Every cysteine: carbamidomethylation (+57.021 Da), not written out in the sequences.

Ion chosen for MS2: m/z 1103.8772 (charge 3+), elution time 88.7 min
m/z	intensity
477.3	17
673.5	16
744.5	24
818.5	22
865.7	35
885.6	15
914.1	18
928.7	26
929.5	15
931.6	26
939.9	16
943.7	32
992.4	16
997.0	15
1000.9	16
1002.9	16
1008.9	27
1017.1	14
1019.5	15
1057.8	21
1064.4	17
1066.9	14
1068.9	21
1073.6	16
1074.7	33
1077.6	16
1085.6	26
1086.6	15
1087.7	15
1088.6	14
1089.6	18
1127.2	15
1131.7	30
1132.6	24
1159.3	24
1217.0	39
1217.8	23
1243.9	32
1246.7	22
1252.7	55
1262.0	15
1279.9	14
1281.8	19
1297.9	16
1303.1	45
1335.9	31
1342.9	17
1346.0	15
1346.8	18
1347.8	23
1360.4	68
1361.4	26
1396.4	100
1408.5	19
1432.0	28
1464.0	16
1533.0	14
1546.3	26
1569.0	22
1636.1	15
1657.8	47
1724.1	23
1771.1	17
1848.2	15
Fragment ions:
| m/z | ion |
|---|---|
| 477.3 | y4 |
| 818.5 | y7 |
| 931.6 | y8 |
| 1131.7 | y10 |
| 673.5 | y12++ |
| 943.7 | y17++ |
| 1000.9 | y18++ |
| 1074.7 | y19++ |
| 1217.0 | y22++ |
| 1252.7 | y23++ |
| 1303.1 | y24++ |
| 1360.4 | y25++ |
| 1396.4 | y26++ |
| 1432.0 | y27++ |
| 1546.3 | y29++ |
| 992.4 | b10 |
| 1077.6 | a11 |
| 1246.7 | y11 or b24++ |
| 1132.6 | y10 isotope |
Top hit: FADNAADTADIGFDAQ[Deamidated]LKVVDEAINQVSSQR
Assignment confidence: fair
Close rivals: -
Precursor neutral mass: 3308.610 Da

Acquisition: The material is from Bacillus subtilis subsp. subtilis str. 168. Digested with trypsin. Spectra were acquired by CID fragmentation. The fragment scans are low resolution (about ±0.5 m/z).